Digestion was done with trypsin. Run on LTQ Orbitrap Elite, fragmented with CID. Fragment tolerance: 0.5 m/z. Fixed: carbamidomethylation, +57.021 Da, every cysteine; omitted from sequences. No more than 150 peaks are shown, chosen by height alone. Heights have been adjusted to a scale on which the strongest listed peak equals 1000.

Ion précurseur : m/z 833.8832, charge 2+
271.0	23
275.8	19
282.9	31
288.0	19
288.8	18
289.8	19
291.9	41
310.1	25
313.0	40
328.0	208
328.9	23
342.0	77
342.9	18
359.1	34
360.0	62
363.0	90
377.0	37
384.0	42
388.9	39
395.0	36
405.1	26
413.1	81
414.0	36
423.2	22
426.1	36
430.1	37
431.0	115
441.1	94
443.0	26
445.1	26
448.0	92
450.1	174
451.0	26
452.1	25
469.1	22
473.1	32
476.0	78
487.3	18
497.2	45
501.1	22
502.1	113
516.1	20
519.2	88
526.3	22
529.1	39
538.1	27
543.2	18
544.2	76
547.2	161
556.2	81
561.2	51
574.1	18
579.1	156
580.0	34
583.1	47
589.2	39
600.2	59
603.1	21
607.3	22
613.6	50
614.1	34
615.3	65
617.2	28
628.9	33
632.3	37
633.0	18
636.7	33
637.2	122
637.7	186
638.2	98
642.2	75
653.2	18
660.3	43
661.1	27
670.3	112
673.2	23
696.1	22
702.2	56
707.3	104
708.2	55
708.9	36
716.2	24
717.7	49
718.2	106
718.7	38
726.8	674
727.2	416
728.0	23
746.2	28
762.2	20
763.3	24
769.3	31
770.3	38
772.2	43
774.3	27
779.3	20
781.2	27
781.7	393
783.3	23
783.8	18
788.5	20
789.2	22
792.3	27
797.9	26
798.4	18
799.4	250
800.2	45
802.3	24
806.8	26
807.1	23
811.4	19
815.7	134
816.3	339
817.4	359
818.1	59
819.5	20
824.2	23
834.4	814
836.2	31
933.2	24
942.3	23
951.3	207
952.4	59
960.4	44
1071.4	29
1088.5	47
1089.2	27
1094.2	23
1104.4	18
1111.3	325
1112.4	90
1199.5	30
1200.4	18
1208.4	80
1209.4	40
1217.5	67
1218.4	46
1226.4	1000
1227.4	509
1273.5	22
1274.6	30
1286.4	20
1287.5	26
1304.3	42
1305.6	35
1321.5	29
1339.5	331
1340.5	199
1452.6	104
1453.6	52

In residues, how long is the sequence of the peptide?
It contains 14 residues.

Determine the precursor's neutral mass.
Result 1665.752 Da; calc: (m/z − 1.00728) × 2.

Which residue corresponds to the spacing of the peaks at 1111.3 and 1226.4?
Peak-to-peak difference 115.1; matches aspartate (D), residue mass 115.0.

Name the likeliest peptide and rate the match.
1. TLLIDCDEQESSTR (almost certain)

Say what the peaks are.
310.1 is b_3-H2O, 328.0 is b_3, 363.0 is y_3, 413.1 is a_4, 423.2 is b_4-H2O, 441.1 is b_4, 450.1 is y_4, 451.0 is y_4 isotope, 547.2 is y_9-H2O++, 556.2 is b_5 or y_9++, 561.2 is y_5-H2O, 579.1 is y_5, 580.0 is y_5 isotope, 670.3 is y_11++, 707.3 is y_6, 708.2 is y_6 isotope, 716.2 is b_6, 726.8 is y_12++, 836.2 is y_7, 942.3 is b_8-H2O, 951.3 is y_8, 952.4 is y_8 isotope, 960.4 is b_8, 1071.4 is b_9-NH3, 1088.5 is b_9, 1111.3 is y_9, 1112.4 is y_9 isotope, 1199.5 is b_10-H2O, 1208.4 is y_10-H2O, 1217.5 is b_10, 1218.4 is b_10 isotope, 1226.4 is y_10, 1227.4 is y_10 isotope, 1286.4 is b_11-H2O, 1287.5 is b_11-NH3, 1321.5 is y_11-H2O, 1339.5 is y_11, 1340.5 is y_11 isotope, 1452.6 is y_12, 1453.6 is y_12 isotope

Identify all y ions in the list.
y3, y4, y5, y6, y7, y8, y9, y10, y11 and y12.